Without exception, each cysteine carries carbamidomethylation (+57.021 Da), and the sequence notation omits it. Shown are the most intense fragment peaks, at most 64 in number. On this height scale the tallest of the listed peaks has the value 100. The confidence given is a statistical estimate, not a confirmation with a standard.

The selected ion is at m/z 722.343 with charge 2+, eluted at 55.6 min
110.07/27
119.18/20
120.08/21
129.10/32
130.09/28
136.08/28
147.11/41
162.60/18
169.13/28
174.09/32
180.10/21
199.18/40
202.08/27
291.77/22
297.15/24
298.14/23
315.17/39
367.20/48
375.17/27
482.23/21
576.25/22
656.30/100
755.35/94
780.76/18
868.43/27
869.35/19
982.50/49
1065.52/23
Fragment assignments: y1 at 147.11; y3 at 367.20; y4 at 482.23; y6 at 656.30; y7 at 755.35; y8 at 868.43; y9 at 982.50; b2 at 202.08; b3 at 315.17; b5 at 576.25; y1-H2O at 129.10; y1-NH3 at 130.09; y10-CH4SO at 1065.52; b3-H2O at 297.15; b3-NH3 at 298.14; a2 at 174.09; int LM[Oxidation]N at 375.17; Imm-Y at 136.08
Rank 1: NSLM[Oxidation]NIVSSDGYK - 99%
Monoisotopic mass: 1442.6711 Da
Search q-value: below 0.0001
Protein: Capsular polysaccharide biosynthesis protein Cps4G (cps4G, A0A0H2UNE9)
Order taken from the database: N1-S2, G11-Y12

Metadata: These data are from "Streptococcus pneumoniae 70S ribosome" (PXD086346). Species sampled: Streptococcus pneumoniae TIGR4. Purified 70S ribosomes were lysed in LDS buffer with nuclease. 20 µg of protein was run partway into a 10% Bis-Tris gel and Coomassie stained. Each lane was cut into three slices and digested with trypsin. LC-MS/MS on a Q Exactive HF. Sample details: strain: TIGR4; material: purified 70S ribosome; genotype: wild type; extract: in-gel trypsin digest, three gel slices. The protease here was trypsin. The data come from Q Exactive HF.